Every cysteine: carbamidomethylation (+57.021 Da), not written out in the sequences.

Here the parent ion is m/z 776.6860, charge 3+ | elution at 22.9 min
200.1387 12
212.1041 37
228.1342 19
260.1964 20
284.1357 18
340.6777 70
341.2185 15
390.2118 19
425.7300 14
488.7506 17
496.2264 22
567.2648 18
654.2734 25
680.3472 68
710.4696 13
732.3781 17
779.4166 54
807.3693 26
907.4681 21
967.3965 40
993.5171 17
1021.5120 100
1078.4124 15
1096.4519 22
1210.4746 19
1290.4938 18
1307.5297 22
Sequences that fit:
1) RSHDALVAGNPNECSNCGELK (firm, 99%)
Elemental formula: C92H150N32O35S2; Monoisotopic mass: 2327.0383 Da; Precursor mass error: -0.9 ppm; Matched intensity: 90%; Bonds covered: 12 of 20; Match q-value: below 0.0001; From protein: Large ribosomal subunit protein bL32 (rpmF, A1B362); Residues: 17-37; Observed mass: 2327.036 Da
Peak assignments: int NP (212.1041); int VAG (228.1342); y2 (260.1964); b5²⁺ (284.1357); b6²⁺ (340.6777); int LVAG (341.2185); b7²⁺ (390.2118); b8²⁺ (425.7300); b4 (496.2264); b5 (567.2648); y11²⁺ (654.2734); b6 (680.3472); b7 (779.4166); y7 (807.3693); b9 (907.4681); y8 (967.3965); a10 (993.5171); b10 (1021.5120); y9 (1096.4519); y10 (1210.4746); y11-NH3 (1290.4938); y11 (1307.5297)

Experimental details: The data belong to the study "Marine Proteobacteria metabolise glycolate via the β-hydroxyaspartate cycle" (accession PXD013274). The origin of the sample is Paracoccus denitrificans PD1222. The proteins were cleaved with trypsin. Which instrument? Q Exactive.